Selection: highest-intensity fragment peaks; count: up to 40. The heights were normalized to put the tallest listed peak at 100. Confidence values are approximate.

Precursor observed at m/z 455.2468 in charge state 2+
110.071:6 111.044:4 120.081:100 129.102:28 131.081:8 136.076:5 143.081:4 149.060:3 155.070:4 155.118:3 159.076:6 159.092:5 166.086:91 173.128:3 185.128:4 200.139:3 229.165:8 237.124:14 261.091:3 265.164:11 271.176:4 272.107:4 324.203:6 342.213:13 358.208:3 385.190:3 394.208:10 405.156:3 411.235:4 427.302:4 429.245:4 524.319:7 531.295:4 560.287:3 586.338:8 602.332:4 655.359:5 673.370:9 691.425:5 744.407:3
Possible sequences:
#1 AAKALMSAF (0.99)
Modified residues: none; Calculated monoisotopic mass: 908.4790 Da; Error: +0.1 ppm; Share of listed intensity explained: 67%; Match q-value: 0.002; Order taken from the database: L5-M6
Ions assigned:
imm F: 120.081
y1: 166.086
y2: 237.124
b4: 342.213
b7: 673.370
int. SA-CO: 131.081
b6: 586.338
b4-H2O: 324.203
int. SA: 159.076
b7-H2O: 655.359
b3: 271.176
int. AL: 185.128
b2: 143.081
int. AK: 200.139
b8: 744.407

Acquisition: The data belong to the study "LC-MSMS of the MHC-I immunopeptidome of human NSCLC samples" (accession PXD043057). The specimen is from Homo sapiens. Sample details: material: lung tumor tissue; clinical group: non-small cell lung carcinoma; extract: MHC class I immunoprecipitation (W6/32), eluted peptides. These peptides were analyzed without prior protease digestion. Acquired on orbitrap.